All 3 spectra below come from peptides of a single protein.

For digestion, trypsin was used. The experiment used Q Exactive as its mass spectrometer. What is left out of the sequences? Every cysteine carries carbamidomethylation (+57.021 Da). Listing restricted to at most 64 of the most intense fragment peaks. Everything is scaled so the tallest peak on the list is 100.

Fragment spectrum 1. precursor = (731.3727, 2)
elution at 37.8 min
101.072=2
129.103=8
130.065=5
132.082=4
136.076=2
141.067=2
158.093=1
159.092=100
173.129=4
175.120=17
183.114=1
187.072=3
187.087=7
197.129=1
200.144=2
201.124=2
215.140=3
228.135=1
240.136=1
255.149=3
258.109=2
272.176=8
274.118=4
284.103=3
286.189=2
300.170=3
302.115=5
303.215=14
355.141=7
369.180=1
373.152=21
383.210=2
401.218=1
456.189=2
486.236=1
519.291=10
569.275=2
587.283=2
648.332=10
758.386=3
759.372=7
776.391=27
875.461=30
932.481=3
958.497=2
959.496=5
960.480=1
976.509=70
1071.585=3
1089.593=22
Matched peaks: 175.120 = y1 +R; 303.215 = y2 +K; 519.291 = y4 +SE; 648.332 = y5 +E; 776.391 = y6 +Q; 875.461 = y7 +V; 976.509 = y8 +T; 1089.593 = y9 +L; 187.072 = b2 +AD; 373.152 = b3 +W; 486.236 = b4 +L; 587.283 = b5 +T; 158.093 = y1-17; 286.189 = y2-17; 758.386 = y6-18; 759.372 = y6-17; 958.497 = y8-18; 1071.585 = y9-18; 355.141 = b3-18; 569.275 = b5-18; 173.129 = int(TV-28); 183.114 = int(TV-18); 197.129 = int(LT-18); 201.124 = int(TV); 215.140 = int(LT); 228.135 = int(VQ); 258.109 = int(QE); 272.176 = int(WL-28); 274.118 = int(DW-28); 300.170 = int(WL); 302.115 = int(DW); 383.210 = int(WLT-18); 401.218 = int(WLT); 101.072 = Q immonium; 159.092 = W immonium
Sequences that fit:
1. ADWLTVQESEKR, 0.99

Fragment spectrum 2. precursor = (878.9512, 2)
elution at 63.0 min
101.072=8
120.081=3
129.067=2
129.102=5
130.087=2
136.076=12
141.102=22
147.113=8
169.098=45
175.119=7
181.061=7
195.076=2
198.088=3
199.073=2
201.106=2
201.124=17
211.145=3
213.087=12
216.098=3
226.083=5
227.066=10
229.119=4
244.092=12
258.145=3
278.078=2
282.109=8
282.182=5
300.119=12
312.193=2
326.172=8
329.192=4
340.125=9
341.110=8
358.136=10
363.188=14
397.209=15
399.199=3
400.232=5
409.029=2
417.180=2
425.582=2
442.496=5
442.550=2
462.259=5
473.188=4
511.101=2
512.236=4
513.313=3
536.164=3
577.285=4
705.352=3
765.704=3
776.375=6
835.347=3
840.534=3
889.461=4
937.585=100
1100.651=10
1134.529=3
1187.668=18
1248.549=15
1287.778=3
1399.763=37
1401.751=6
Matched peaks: 175.119 = y1 +R; 329.192 = y3 +GP; 400.232 = y4 +A; 513.313 = y5 +L; 840.534 = y8 +LTI; 937.585 = y9 +P; 1100.651 = y10 +Y; 1187.668 = y11 +S; 1399.763 = y13 +PD; 244.092 = b2 +QD; 358.136 = b3 +N; 226.083 = b2-18; 227.066 = b2-17; 340.125 = b3-18; 341.110 = b3-17; 101.072 = a1; 216.098 = a2; 129.067 = int(AG); 211.145 = int(PL); 213.087 = int(PD); 282.109 = int(PDS-18); 300.119 = int(PDS); 312.193 = int(PLT); 136.076 = Y immonium
Sequences that fit:
1. QDNPDSYPLTILAGPR, 0.99
Probably mixed in: DLPAIDDELAQDVSEK, 2+, precursor 879.43. Ions: 147.113 = y1; 229.119 = b2; 326.172 = b3; 363.188 = y3; 397.209 = b4; 462.259 = y4; 577.285 = y5; 776.375 = y7; 889.461 = y8

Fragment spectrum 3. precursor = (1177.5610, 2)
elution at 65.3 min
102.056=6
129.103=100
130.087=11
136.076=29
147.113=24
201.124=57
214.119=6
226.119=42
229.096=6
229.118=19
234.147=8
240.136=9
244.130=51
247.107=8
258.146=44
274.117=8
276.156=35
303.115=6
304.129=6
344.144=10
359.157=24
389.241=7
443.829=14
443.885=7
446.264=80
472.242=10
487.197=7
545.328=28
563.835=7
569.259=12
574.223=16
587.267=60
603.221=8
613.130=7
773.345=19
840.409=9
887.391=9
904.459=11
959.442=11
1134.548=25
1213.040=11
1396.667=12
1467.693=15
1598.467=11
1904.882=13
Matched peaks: 147.113 = y1 +K; 276.156 = y2 +E; 389.241 = y3 +I; 446.264 = y4 +G; 545.328 = y5 +V; 904.459 = y8 +MNN; 1134.548 = y10 +TE; 1396.667 = y12 +YV; 1467.693 = y13 +A; 229.118 = b2 +DI; 344.144 = b3 +D; 472.242 = b4 +K; 587.267 = b5 +D; 773.345 = b6 +W; 887.391 = b7 +N; 129.103 = y1-18; 130.087 = y1-17; 258.146 = y2-18; 569.259 = b5-18; 201.124 = a2; 214.119 = int(NV); 244.130 = int(DK); 359.157 = int(DKD); 487.197 = int(DWNA); 102.056 = E immonium; 136.076 = Y immonium
Sequences that fit:
1. DIDKDWNAYVTEMNNVGIEK, 0.99

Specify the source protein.
Extracellular solute-binding protein (HMPREF9195_01649, A0AA87TEN7, Treponema medium).

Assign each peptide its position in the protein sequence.
ADWLTVQESEKR (55-66), QDNPDSYPLTILAGPR (198-213), DIDKDWNAYVTEMNNVGIEK (490-509).

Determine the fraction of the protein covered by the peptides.
48 out of 520 residues (9%).